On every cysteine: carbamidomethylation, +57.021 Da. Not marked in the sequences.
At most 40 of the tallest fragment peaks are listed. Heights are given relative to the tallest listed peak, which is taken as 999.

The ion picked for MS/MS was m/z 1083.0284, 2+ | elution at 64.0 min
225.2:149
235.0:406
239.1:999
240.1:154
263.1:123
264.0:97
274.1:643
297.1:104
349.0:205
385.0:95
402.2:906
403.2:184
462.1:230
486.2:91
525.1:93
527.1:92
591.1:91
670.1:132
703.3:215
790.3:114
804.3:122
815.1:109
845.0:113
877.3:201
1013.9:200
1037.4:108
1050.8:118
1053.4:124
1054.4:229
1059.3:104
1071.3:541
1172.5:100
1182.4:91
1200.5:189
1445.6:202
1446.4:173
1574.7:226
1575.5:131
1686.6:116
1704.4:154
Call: M(ox)SNIEEFVQGHSSSVDVRK
Confidence in the match: secure, 99%
Other candidates: -
Modified residues: oxidation on M1
Calculated mass: 2164.0219 Da
Precursor mass error: +9.4 ppm
Intensity explained: 48%
Bond coverage: 9 of 18
Measured neutral mass: 2164.042 Da
Order taken from the database: M1-S2, E6-Q9, G10-H11, S14-D16, V17-K19
Peaks accounted for: b2+ at 235.0; b3+ at 349.0; y3+ at 402.2; y3+ isotope at 403.2; b4+ at 462.1; b5+ at 591.1; y6+ at 703.3; y7+ at 790.3; y8+ at 877.3; y10-H2O+ at 1053.4; y10-NH3+ at 1054.4; y10+ at 1071.3; y11-NH3+ at 1182.4; b13-NH3+ or y13+ at 1445.6; y14+ at 1574.7; y15-NH3+ at 1686.6

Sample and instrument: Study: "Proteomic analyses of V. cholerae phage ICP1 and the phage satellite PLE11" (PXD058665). Species listed for the study: Vibrio cholerae O1 biovar El Tor str. N16961 and Vibrio phage ICP1_2006_E. Digestion was done with trypsin. Fragmentation was carried out by HCD, with Orbitrap Fusion Lumos as the instrument. Fragment m/z values are accurate only to about 0.5.